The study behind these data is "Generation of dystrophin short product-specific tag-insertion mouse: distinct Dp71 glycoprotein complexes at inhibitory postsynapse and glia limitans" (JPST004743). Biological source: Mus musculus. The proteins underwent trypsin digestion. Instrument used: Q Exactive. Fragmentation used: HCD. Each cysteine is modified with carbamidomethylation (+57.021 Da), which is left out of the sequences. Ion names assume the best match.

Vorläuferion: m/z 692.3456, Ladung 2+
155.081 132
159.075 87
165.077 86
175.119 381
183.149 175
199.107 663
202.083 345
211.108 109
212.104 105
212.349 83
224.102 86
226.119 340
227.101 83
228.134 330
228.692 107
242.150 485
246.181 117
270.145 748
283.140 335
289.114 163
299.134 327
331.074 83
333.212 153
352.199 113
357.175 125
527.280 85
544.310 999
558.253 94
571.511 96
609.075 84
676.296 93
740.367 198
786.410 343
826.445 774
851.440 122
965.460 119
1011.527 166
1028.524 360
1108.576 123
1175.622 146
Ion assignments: 246.181 y2 | 333.212 y3 | 544.310 y5 | 826.445 y8 | 199.107 b2 | 270.145 b3 | 357.175 b4 | 558.253 b6 | 527.280 y5-17 | 242.150 a3 | 155.081 PG internal | 159.075 AS internal | 202.083 SN internal | 212.104 PN internal | 226.119 QP internal | 283.140 PGQ internal | 289.114 SNS internal | 299.134 NSP internal
Peptide call: (+27.99)-LGASNSPGQPNSVK
Confidence in the match: 0.90
Elemental formula: C57H94N18O22
Calculated monoisotopic mass: 1382.6790 Da
Precursor error: -1.7 ppm
Bond coverage: 7 of 13
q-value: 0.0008
Taxon: Mus musculus
Precursor neutral mass: 1382.677 Da
Stretches of unproven order: L1-G2, N5-S6, P7-Q9, P10-N11, V13-K14